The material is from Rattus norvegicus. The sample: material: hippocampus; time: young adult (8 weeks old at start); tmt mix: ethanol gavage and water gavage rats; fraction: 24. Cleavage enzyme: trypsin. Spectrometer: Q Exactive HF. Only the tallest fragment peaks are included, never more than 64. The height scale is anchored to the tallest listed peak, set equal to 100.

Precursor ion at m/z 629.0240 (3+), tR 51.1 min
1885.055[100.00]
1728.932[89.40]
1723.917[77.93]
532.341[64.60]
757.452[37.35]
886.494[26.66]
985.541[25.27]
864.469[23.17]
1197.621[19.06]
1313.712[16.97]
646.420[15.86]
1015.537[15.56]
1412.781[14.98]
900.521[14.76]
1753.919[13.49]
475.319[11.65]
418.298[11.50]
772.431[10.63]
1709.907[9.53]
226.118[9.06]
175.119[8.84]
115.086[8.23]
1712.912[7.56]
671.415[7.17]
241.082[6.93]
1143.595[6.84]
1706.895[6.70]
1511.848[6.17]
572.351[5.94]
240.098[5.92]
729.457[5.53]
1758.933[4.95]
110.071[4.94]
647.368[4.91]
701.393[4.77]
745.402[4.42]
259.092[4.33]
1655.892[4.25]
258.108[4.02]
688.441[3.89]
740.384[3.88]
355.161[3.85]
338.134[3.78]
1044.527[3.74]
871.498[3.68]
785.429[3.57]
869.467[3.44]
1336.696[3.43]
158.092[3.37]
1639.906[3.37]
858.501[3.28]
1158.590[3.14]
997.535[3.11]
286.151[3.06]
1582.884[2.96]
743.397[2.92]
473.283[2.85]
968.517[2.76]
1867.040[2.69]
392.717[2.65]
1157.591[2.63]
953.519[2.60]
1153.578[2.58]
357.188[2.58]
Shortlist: {"[TMTpro]-AGVRPDNVAEVVAGAR": 0.99}
PTMs: a TMTpro tag on the N-terminus
Formula: C74[13C]7H138N24[15N]2O25
Share of listed intensity explained: 42%
Bonds covered: 12 of 15
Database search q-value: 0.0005
Protein match: Kelch repeat and BTB domain containing 11 (Kbtbd11, D4A5J1)
Organism: Rattus norvegicus
Observed mass: 1884.050 Da
Specificity: one end was not made by the enzyme
Annotated peaks:
158.092 y1-NH3
175.119 y1
286.151 y3-NH3
357.188 y4-NH3
473.283 y5
532.341 b3
572.351 y6
671.415 b4-NH3
688.441 b4
701.393 y7
772.431 y8
871.498 y9
900.521 b6
968.517 y10-NH3
985.541 y10
997.535 b7-NH3
1197.621 y12
1313.712 b10
1336.696 y13-NH3
1412.781 b11
1511.848 b12
1582.884 b13
1639.906 b14
1885.055 parent